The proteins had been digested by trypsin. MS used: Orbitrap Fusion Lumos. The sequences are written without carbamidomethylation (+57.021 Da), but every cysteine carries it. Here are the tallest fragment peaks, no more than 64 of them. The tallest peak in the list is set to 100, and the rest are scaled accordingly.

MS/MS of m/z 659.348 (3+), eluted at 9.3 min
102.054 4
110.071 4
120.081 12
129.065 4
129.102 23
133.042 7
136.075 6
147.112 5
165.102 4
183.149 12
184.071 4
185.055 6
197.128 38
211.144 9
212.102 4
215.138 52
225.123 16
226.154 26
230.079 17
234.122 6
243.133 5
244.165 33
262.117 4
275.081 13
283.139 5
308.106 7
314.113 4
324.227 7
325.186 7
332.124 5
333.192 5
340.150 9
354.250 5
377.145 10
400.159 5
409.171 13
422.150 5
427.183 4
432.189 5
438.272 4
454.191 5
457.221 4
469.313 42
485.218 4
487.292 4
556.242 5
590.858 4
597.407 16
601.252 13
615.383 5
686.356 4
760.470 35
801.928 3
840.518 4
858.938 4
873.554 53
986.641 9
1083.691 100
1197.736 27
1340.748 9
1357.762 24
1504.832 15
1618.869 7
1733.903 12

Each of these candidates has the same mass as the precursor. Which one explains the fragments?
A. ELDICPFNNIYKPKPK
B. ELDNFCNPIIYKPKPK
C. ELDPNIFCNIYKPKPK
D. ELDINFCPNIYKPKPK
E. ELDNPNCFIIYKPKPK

Best fit: B
In terms of matched b and y ions, the counts are 9 for A, 14 for B, 9 for C, 9 for D and 11 for E.

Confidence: very high
Peak annotations:
102.05,a_1
120.08,Imm-F
129.10,y_1-H2O
133.04,Imm-C(cam)
136.08,Imm-Y
147.11,y_1
183.15,internal PI-CO
211.14,internal PI
212.10,internal NP
215.14,a_2
225.12,b_2-H2O
226.15,y_2-H2O
230.08,internal DN
234.12,internal NF-CO
243.13,b_2
244.17,y_2
262.12,internal NF
275.08,internal CN
308.11,internal FC
324.23,internal PII
325.19,internal NPI
340.15,b_3-H2O
354.25,y_3-H2O
377.15,internal DNF
422.15,internal NFC
438.27,internal NPII
454.19,b_4-H2O
469.31,y_4
485.22,internal CNPI
487.29,internal PIIY
590.86,y_10-NH3 2+
597.41,y_5
615.38,internal PIIYK
760.47,y_6
858.94,y_14-NH3 2+
873.55,y_7
986.64,y_8
1083.69,y_9
1197.74,y_10
1340.75,y_11-NH3
1357.76,y_11
1504.83,y_12
1618.87,y_13
1733.90,y_14